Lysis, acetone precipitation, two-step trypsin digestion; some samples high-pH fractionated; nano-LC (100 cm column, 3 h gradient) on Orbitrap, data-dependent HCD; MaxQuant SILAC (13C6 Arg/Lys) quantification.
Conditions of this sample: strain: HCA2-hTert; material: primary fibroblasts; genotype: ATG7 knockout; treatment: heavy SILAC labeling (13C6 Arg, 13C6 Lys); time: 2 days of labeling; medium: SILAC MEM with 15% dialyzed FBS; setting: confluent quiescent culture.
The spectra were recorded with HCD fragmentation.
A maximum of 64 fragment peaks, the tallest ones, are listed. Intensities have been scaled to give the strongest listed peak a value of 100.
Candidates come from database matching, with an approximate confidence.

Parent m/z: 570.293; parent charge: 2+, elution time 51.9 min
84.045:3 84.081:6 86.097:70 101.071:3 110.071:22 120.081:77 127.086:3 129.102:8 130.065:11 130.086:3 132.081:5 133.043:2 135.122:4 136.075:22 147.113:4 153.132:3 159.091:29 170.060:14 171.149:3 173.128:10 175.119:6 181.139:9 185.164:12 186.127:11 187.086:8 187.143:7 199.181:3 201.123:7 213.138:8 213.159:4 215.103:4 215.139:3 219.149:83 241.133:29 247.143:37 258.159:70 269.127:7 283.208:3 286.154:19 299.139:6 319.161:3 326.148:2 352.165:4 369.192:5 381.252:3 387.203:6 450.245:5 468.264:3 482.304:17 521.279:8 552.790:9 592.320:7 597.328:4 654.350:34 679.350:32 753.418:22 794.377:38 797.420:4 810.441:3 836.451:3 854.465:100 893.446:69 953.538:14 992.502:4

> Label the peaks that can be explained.
84.045 Imm-Q-NH3, 101.071 Imm-Q, 120.081 Imm-F, 175.119 y1, 219.149 a2, 247.143 b2, 286.154 y2-NH3, 450.245 y3, 521.279 y4, 592.320 y5, 679.350 y6, 794.377 y7, 893.446 y8

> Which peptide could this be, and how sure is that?
FVVDSAAFQR (almost certain, 99%)

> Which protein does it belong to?
Signal recognition particle receptor subunit beta (SRPRB, Q9Y5M8), residues 141 to 150.